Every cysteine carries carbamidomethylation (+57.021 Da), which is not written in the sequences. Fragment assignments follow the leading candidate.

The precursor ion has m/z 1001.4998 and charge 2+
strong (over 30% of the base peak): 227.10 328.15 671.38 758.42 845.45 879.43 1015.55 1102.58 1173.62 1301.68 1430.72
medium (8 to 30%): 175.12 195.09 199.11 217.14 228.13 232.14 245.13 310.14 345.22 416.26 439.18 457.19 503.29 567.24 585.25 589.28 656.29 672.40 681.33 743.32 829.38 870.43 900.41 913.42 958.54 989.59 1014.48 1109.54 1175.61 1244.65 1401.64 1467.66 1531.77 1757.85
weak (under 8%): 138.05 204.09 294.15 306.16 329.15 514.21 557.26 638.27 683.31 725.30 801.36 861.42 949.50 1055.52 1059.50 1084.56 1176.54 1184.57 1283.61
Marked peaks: {"1102.58": "y_12", "1173.62": "y_13", "879.43": "y_19++", "1015.55": "y_11", "1301.68": "y_15", "845.45": "y_9", "671.38": "y_7", "227.10": "internal PE", "328.15": "internal PET", "758.42": "y_8", "1430.72": "y_16", "457.19": "internal PETE", "870.43": "y_19-H2O++", "1531.77": "y_17", "1244.65": "y_14", "1757.85": "y_19", "217.14": "a_2", "958.54": "y_10", "232.14": "y_2", "585.25": "internal PETEGA", "175.12": "y_1", "310.14": "internal PET-H2O", "245.13": "b_2", "199.11": "internal PE-CO", "345.22": "y_3", "416.26": "y_4", "503.29": "y_5", "829.38": "b_8", "900.41": "b_9", "514.21": "internal PETEG", "683.31": "b_6-H2O", "329.15": "internal EGAA"}
ID: MLPETEGAASGLSSPASALGR, very strong, 99%
Chemical formula: C83H140N24O31S
Precursor error: +0.7 ppm
Explained intensity: 75%
Precursor neutral mass: 2000.985 Da
Residues whose order the peaks leave open: M1-L2, P3-E4, P15-A16

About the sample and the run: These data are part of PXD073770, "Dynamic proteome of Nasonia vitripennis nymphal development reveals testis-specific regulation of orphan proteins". Source species: Nasonia vitripennis. Digestion protease: trypsin. Acquisition instrument: Q Exactive HF.